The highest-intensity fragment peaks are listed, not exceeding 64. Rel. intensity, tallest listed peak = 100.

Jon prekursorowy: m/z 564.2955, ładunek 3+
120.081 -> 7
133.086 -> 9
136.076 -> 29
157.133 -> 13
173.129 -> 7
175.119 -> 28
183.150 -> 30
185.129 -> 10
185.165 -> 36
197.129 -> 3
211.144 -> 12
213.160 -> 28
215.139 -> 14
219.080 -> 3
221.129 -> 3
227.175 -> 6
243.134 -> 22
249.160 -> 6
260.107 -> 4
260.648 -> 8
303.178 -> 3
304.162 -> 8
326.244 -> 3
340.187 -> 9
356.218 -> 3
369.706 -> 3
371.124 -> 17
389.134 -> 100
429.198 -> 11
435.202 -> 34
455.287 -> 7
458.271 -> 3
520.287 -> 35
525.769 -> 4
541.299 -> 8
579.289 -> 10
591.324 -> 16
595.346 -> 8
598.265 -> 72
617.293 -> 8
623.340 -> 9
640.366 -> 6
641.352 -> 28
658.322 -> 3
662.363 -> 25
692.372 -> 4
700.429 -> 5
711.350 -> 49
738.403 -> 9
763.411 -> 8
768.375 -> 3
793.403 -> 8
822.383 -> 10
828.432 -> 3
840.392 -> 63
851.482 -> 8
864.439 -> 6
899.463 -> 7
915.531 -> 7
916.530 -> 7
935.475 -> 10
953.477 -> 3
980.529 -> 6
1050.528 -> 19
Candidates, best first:
1) VLLEADPLELYMER 0.99
Modified residues: none | Formula: C76H123N17O24S | Precursor mass error: -0.1 ppm | Protein: Slr1658 protein (slr1658, P74659) | Location: 133-146 | Observed mass: 1689.865 Da | Residues whose order the peaks leave open: V1-L2, A5-D6
Peak labels: 136.076 (Imm-Y) | 175.119 (y1) | 183.150 (int(PL-CO)) | 185.165 (a2) | 211.144 (int(PL)) | 213.160 (b2) | 215.139 (int(LE-CO)) | 227.175 (int(LL)) | 243.134 (int(LE)) | 304.162 (y2) | 326.244 (b3) | 340.187 (int(PLE)) | 356.218 (int(LLE)) | 429.198 (int(LEAD)) | 435.202 (y3) | 455.287 (b4) | 525.769 (y8 2+) | 598.265 (y4) | 623.340 (b6-H2O) | 641.352 (b6) | 711.350 (y5) | 738.403 (b7) | 822.383 (y6-H2O) | 840.392 (y6) | 851.482 (b8) | 935.475 (y7-H2O) | 953.477 (y7) | 980.529 (b9) | 1050.528 (y8)

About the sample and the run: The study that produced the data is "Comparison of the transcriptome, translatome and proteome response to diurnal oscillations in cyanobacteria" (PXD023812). Species: Synechocystis sp. PCC 6803 substr. GT-I. Sample conditions: strain: PCC 6803 substrain GT-I; material: cells; medium: BG-11; setting: turbidostat photobioreactor, artificial day-night light regime, 7% CO2. The proteins were cleaved with trypsin. How were the spectra acquired? On Q Exactive HF, using HCD.